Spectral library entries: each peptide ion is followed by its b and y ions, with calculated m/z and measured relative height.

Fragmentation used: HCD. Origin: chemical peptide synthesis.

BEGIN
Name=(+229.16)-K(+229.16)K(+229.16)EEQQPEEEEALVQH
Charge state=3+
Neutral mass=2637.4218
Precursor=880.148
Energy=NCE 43
mass/charge | relative abundance | label
1458.888 | 40 | b6+
1330.830 | 60 | b5+
1202.771 | 30 | b4+
1073.729 | 30 | b3+
1072.078 | 30 | b12++
1036.559 | 220 | b11++
972.038 | 190 | b10++
944.686 | 20 | b2+
907.517 | 230 | b9++
842.995 | 200 | b8++
778.474 | 30 | b7++
729.948 | 620 | b6++
665.919 | 240 | b5++
601.889 | 180 | b4++
587.428 | 80 | b1+
537.368 | 110 | b3++
472.847 | 30 | b2++
383.204 | 30 | y3+
284.135 | 50 | y2+
156.077 | 1000 | y1+
END

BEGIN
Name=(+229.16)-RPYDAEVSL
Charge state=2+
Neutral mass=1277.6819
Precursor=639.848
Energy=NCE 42
mass/charge | relative abundance | label
961.494 | 160 | b6+
832.451 | 50 | b5+
761.414 | 150 | b4+
646.387 | 10 | b3+
574.301 | 20 | b8++
530.785 | 60 | b7++
481.251 | 690 | b6++
416.729 | 160 | b5++
386.271 | 170 | b1+
381.211 | 1000 | b4++
219.134 | 260 | y2+
132.102 | 170 | y1+
END

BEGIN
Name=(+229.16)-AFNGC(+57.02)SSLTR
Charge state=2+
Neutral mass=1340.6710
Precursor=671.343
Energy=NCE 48
mass/charge | relative abundance | label
1041.478 | 40 | y9+
953.435 | 40 | b7+
894.410 | 40 | y8+
866.403 | 80 | b6+
780.367 | 100 | y7+
779.371 | 130 | b5+
723.345 | 20 | y6+
619.340 | 300 | b4+
563.315 | 130 | y5+
562.319 | 260 | b3+
476.283 | 90 | y4+
448.276 | 420 | b2+
389.251 | 70 | y3+
301.207 | 740 | b1+
276.167 | 140 | y2+
175.119 | 1000 | y1+
END

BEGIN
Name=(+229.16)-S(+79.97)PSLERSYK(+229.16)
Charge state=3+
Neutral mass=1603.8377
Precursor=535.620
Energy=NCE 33
mass/charge | relative abundance | label
823.380 | 20 | b5+
694.337 | 10 | b4+
626.371 | 100 | y3+
604.845 | 1000 | y8++
556.319 | 20 | y7++
539.339 | 90 | y2+
533.760 | 20 | b7++
512.803 | 80 | y6++
490.244 | 70 | b6++
456.261 | 70 | y5++
397.169 | 360 | b1+
391.740 | 150 | y4++
376.276 | 120 | y1+
270.173 | 10 | y2++
END

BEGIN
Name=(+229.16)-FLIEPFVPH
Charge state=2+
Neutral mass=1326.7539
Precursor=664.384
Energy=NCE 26
mass/charge | relative abundance | label
1075.639 | 1000 | b7+
976.570 | 350 | b6+
829.502 | 20 | b5+
732.449 | 310 | b4+
603.407 | 70 | b3+
596.319 | 40 | y5+
490.323 | 30 | b2+
377.239 | 10 | b1+
352.198 | 20 | y3+
253.130 | 850 | y2+
156.077 | 80 | y1+
END

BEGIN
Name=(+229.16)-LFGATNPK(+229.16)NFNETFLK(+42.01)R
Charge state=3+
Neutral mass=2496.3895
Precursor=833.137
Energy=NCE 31
mass/charge | relative abundance | label
1162.146 | 10 | b16++
1078.078 | 30 | y16++
1077.093 | 10 | b15++
1004.544 | 10 | y15++
896.493 | 10 | b12++
833.472 | 1000 | b6+
832.970 | 60 | y11++
701.416 | 10 | b9++
343.254 | 20 | b1+
175.119 | 20 | y1+
END

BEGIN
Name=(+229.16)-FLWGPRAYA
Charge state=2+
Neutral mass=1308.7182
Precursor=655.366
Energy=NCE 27
mass/charge | relative abundance | label
933.494 | 470 | y8+
820.410 | 510 | y7+
733.423 | 380 | b4+
676.402 | 700 | b3+
634.331 | 770 | y6+
610.843 | 930 | b8++
577.309 | 130 | y5+
529.311 | 370 | b7++
493.792 | 1000 | b6++
490.323 | 900 | b2+
377.239 | 940 | b1+
253.118 | 380 | y2+
END

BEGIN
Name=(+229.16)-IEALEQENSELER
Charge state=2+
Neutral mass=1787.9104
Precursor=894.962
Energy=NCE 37
mass/charge | relative abundance | label
1614.806 | 140 | b12+
1446.671 | 380 | y12+
1372.679 | 70 | b10+
1317.628 | 320 | y11+
1246.591 | 210 | y10+
1243.637 | 40 | b9+
1156.605 | 80 | b8+
1133.507 | 190 | y9+
1042.562 | 230 | b7+
1004.464 | 270 | y8+
913.519 | 290 | b6+
876.406 | 100 | y7+
785.461 | 590 | b5+
747.363 | 310 | y6+
656.418 | 590 | b4+
633.320 | 100 | y5+
546.288 | 90 | y4+
543.334 | 720 | b3+
472.297 | 820 | b2+
417.246 | 330 | y3+
343.254 | 560 | b1+
304.162 | 90 | y2+
175.119 | 1000 | y1+
END

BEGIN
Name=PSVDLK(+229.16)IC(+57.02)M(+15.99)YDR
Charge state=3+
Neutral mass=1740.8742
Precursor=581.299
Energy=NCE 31
mass/charge | relative abundance | label
873.359 | 231 | y6+
822.918 | 1000 | y11++
779.402 | 461 | y10++
760.275 | 231 | y5+
729.868 | 539 | y9++
672.354 | 461 | y8++
615.812 | 231 | y7++
600.245 | 77 | y4+
491.810 | 77 | b7++
435.268 | 385 | b6++
399.187 | 308 | b4+
284.160 | 77 | b3+
185.092 | 692 | b2+
175.119 | 539 | y1+
END

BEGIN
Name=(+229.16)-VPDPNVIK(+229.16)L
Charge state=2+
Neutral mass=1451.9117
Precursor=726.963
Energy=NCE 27
mass/charge | relative abundance | label
1124.688 | 480 | y8+
964.567 | 20 | b7+
912.608 | 540 | y6+
851.482 | 20 | b6+
701.512 | 10 | y4+
661.416 | 160 | b8++
602.444 | 50 | y3+
562.847 | 100 | y8++
541.318 | 730 | b3+
489.360 | 70 | y2+
456.808 | 50 | y6++
329.239 | 1000 | b1+
END

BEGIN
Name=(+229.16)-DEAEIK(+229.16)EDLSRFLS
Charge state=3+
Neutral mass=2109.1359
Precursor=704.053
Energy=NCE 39
mass/charge | relative abundance | label
966.489 | 80 | y8+
883.480 | 120 | y13++
837.446 | 110 | y7+
818.959 | 120 | y12++
794.927 | 170 | b10++
787.404 | 170 | b5+
783.440 | 40 | y11++
751.411 | 150 | b9++
722.420 | 520 | y6+
718.919 | 170 | y10++
694.869 | 1000 | b8++
674.319 | 480 | b4+
662.377 | 60 | y9++
637.356 | 180 | b7++
609.336 | 70 | y5+
572.834 | 230 | b6++
545.277 | 200 | b3+
522.303 | 60 | y4+
474.240 | 250 | b2+
345.197 | 400 | b1+
219.134 | 50 | y2+
106.050 | 20 | y1+
END

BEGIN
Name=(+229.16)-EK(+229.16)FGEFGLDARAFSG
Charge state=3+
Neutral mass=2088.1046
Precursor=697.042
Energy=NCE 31
mass/charge | relative abundance | label
1226.580 | 20 | y12+
1040.516 | 50 | y10+
893.448 | 60 | y9+
865.957 | 30 | y14++
836.426 | 20 | y8+
776.924 | 30 | b10++
741.406 | 1000 | b9++
723.342 | 30 | y7+
683.892 | 90 | b8++
627.350 | 90 | b7++
608.315 | 630 | y6+
598.839 | 100 | b6++
525.305 | 200 | b5++
460.784 | 40 | b4++
432.273 | 50 | b3++
359.213 | 20 | b1+
358.739 | 40 | b2++
163.071 | 30 | y2+
END